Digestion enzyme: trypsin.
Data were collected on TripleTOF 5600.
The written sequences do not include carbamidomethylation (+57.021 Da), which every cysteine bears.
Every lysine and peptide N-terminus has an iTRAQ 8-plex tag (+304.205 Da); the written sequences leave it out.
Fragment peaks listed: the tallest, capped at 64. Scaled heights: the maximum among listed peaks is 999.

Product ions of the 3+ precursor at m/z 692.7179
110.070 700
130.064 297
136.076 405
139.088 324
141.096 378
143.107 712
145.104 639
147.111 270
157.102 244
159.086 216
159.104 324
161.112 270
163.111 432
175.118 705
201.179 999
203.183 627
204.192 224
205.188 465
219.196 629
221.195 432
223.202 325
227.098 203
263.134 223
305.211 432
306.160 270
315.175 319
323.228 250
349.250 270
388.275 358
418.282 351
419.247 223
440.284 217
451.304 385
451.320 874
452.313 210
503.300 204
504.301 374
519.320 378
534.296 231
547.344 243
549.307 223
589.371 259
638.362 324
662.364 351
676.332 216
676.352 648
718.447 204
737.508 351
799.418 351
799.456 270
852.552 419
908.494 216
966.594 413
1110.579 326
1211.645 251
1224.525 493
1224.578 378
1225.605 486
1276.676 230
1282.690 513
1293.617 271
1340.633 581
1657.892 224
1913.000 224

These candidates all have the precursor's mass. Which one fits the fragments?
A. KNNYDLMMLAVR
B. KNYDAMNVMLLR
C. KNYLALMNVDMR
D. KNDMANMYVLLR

Final answer: D, KNDMANMYVLLR. b and y ions matched in the spectrum: 3 for A, 3 for B, 4 for C and 8 for D.

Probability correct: 98%
Fragment ions: 175.118 y1 +R, 908.494 y7, 1110.579 y9 +MA, 1225.605 y10 +D, 737.508 b1 +K, 966.594 b3 +ND, 549.307 b4^2+ +M, 1282.690 b6 +AN, 1657.892 b9-18, 136.076 imm Y, 305.211 cleaved tag